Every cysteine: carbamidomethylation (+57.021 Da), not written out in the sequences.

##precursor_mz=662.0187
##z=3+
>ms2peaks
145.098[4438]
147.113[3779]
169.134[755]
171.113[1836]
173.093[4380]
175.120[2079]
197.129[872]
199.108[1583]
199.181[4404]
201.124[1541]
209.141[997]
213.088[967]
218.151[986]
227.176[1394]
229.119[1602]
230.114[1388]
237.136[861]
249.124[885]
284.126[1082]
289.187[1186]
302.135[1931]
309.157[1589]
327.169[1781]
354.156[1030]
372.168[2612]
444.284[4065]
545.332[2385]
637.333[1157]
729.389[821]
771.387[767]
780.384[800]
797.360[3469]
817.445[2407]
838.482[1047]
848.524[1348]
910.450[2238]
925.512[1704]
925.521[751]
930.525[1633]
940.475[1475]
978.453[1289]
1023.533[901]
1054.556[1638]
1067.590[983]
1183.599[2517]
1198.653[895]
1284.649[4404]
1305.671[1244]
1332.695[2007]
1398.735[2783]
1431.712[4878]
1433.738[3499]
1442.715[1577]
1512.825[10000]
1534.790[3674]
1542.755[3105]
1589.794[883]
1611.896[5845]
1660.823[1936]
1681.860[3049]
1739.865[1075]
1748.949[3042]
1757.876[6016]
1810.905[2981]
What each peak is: 1757.876 y16 | 1431.712 y13 | 199.181 a2 | 1284.649 y12 | 444.284 y4 | 147.113 y1 | 1542.755 y14-NH3 | 1183.599 y11 | 545.332 y5 | 1660.823 y15 | 327.169 PTQ internal | 925.512 y9 | 1054.556 y10 | 309.157 PTQ-H2O internal | 227.176 b2 | 1739.865 y16-H2O | 838.482 y8 | 780.384 y14^2+ | 771.387 y14-H2O^2+
Ranked matches: {"ILPTQFTEESGHVTPSLK": "99%"}
Mods: none | Molecular formula: C89H142N22O29 | Matched intensity: 35% | Bond coverage: 12 of 17 | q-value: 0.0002 | Protein: Acyl-CoA synthetase (SRIMR7_30350, A0ABY3Z824) | Residues: 561-578 | Taxon: Streptomyces rimosus | Measured neutral mass: 1983.034 Da | Order taken from the database: G11-V13, P15-L17

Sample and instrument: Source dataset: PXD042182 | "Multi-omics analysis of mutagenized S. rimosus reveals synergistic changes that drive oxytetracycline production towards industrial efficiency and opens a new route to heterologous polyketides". The material is from Streptomyces rimosus subsp. rimosus. Proteolytic enzyme: trypsin. Measured on Q Exactive HF. Multiply charged fragments may be listed at their singly charged m/z, since the data were charge-deconvoluted.